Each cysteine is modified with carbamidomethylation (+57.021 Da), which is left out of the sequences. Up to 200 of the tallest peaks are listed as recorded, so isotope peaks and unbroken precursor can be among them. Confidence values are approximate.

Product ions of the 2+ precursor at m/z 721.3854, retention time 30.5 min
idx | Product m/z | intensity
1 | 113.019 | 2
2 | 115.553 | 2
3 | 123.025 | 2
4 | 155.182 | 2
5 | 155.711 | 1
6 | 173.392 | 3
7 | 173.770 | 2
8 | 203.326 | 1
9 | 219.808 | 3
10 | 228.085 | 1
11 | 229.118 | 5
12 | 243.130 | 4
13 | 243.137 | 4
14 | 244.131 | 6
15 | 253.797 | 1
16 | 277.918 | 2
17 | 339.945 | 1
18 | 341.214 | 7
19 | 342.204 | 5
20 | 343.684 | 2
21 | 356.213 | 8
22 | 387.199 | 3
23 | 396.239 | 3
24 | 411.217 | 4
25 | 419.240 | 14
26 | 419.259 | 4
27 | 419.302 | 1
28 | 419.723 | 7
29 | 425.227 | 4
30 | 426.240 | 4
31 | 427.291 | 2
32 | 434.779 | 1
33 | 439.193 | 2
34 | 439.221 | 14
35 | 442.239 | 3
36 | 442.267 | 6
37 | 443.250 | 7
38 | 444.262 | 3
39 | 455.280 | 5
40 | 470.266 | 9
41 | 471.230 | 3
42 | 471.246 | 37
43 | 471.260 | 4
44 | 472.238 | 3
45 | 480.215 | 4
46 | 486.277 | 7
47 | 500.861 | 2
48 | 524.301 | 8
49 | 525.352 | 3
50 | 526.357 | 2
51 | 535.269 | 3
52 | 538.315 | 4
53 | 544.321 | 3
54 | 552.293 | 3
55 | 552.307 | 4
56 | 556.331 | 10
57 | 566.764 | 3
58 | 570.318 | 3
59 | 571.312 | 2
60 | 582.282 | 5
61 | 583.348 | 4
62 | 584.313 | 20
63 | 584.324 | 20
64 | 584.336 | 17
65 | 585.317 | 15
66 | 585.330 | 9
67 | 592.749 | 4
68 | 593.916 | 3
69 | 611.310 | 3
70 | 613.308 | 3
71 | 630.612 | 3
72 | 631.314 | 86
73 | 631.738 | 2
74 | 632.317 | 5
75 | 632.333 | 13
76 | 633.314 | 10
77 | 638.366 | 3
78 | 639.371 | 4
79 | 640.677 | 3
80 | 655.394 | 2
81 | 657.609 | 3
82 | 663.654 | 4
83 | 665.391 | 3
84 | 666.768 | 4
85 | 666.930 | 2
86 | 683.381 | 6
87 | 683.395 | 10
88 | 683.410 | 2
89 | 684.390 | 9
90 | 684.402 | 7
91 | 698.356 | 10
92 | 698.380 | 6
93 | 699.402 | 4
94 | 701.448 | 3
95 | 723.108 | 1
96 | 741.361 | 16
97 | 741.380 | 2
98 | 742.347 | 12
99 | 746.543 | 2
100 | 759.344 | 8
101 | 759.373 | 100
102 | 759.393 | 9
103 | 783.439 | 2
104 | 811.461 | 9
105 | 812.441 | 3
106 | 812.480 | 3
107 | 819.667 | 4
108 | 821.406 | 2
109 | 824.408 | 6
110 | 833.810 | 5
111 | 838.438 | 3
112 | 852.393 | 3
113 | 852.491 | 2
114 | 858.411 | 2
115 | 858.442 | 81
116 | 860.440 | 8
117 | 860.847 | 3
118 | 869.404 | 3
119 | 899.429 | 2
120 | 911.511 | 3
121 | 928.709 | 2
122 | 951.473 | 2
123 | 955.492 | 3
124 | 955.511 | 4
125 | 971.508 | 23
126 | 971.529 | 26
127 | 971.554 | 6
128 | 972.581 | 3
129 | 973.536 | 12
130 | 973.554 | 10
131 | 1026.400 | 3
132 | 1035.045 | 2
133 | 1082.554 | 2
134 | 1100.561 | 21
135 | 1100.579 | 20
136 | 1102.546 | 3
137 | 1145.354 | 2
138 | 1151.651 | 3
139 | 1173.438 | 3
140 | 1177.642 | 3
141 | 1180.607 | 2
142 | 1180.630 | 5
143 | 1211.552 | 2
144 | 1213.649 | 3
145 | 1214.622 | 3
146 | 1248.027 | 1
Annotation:
m/z 419.240: y3
m/z 631.314: y5
m/z 759.373: y6
m/z 858.442: y7
m/z 971.529: y8
m/z 486.277: y8 2+
m/z 1100.579: y9
m/z 1213.649: y10
m/z 229.118: b2
m/z 342.204: b3
m/z 471.246: b4
m/z 584.324: b5
m/z 683.395: b6
m/z 811.461: b7
m/z 613.308: y5-H2O
m/z 741.361: y6-H2O
m/z 742.347: y6-NH3
m/z 1082.554: y9-H2O
m/z 665.391: b6-H2O
m/z 443.250: a4
m/z 556.331: a5
m/z 585.330: b5 iso1
m/z 632.317: y5 iso1
m/z 684.402: b6 iso1
ID: DLLEIVQPDRPF
Est. probability: 99%
Modifications: none | Precursor mass error: -3.5 ppm | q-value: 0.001 | Source protein: Glutamate dehydrogenase (B7Z12_01260, A0A258DDW8) | Organism: Caulobacter vibrioides | Precursor neutral mass: 1440.756 Da | Termini: one end was not made by the enzyme

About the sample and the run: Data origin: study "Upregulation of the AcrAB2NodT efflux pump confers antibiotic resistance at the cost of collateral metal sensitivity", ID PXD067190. The sample is from Caulobacter vibrioides. The digesting enzyme was trypsin. These spectra were measured on timsTOF Pro.